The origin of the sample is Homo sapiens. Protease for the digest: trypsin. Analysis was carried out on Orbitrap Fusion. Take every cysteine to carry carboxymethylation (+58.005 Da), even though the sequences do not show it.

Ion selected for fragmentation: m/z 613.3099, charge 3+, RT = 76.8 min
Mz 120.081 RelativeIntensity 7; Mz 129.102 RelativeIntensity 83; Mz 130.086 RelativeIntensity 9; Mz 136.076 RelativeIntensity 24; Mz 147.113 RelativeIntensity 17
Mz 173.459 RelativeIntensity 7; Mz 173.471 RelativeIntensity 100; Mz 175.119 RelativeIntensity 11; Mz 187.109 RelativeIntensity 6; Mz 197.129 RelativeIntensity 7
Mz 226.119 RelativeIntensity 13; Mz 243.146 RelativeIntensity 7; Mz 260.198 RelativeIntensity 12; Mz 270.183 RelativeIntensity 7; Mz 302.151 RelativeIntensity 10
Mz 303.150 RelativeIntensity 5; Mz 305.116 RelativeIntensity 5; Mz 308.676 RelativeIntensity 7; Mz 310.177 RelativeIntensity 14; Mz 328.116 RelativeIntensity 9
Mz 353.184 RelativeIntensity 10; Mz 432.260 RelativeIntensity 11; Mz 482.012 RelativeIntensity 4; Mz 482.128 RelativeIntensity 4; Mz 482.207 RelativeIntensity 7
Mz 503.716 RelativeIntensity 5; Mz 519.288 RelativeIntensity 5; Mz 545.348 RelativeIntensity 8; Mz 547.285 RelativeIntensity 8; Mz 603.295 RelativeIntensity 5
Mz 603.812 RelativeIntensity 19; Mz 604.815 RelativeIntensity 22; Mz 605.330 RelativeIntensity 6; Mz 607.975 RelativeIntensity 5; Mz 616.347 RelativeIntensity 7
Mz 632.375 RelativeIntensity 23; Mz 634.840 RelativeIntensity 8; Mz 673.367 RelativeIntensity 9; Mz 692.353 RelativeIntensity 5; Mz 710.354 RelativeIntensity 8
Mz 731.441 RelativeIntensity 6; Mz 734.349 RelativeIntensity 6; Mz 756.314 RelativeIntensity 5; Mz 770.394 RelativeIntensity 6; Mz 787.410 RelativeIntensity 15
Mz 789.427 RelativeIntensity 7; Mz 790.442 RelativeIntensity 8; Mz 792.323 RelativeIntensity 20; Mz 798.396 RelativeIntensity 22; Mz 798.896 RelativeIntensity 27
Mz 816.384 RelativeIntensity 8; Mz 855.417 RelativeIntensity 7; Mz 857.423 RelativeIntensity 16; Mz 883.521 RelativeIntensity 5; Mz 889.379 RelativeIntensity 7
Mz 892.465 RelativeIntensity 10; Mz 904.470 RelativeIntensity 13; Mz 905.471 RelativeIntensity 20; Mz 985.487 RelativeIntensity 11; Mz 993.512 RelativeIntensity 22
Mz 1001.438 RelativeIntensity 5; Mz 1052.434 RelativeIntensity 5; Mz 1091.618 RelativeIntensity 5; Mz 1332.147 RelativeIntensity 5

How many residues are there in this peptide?
16 residues in total.

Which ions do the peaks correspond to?
175.119 y1
432.260 y4
545.348 y5
632.375 y6
731.441 y7
892.465 y8
993.512 y9
634.840 y11^2
692.353 y12^2
798.396 y14^2
855.417 y15^2
243.146 b2
226.119 b2-17
120.081 F immonium
798.896 y14^2 isotope

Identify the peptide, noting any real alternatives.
{"KNPDDFKTCVSLAVSR": 0.99}

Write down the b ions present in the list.
b2.